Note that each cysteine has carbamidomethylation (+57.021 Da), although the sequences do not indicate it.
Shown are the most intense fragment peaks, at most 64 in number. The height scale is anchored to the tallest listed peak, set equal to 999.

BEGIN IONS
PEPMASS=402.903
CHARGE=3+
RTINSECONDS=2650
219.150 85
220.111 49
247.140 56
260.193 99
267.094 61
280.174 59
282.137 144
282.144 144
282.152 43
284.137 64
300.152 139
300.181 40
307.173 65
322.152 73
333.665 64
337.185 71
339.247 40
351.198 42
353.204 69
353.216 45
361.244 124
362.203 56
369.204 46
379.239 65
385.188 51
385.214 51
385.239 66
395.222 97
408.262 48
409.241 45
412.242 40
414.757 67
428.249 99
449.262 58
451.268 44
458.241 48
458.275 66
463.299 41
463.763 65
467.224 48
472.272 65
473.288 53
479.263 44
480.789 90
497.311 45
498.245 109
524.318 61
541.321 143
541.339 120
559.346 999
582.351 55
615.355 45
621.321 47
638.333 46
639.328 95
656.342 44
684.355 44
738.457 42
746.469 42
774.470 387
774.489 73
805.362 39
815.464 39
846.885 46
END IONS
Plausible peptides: {"FVWSKPTTIK": "very strong"}
PTMs: none
Formula: C59H91N13O14
Calculated mass: 1205.6808 Da
Explained intensity: 44%
Bond coverage: 5 of 9
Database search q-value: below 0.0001
Precursor neutral mass: 1205.687 Da
Order taken from the database: F1-V2, S4-K5, P6-T7, I9-K10
Annotated peaks: 219.150 = a2, 247.140 = b2, 260.193 = y2, 280.174 = y5^2+, 282.144 = internal-PTT-H2O, 300.152 = internal-PTT, 361.244 = y3, 428.249 = internal-KPTT, 472.272 = y8-NH3^2+, 541.339 = y5-H2O, 559.346 = y5, 774.470 = y7

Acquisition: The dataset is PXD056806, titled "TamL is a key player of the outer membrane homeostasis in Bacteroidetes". Taxonomy: Flavobacterium johnsoniae. Sample conditions: medium: CYE medium. The protease here was trypsin. Acquisition instrument: timsTOF Pro.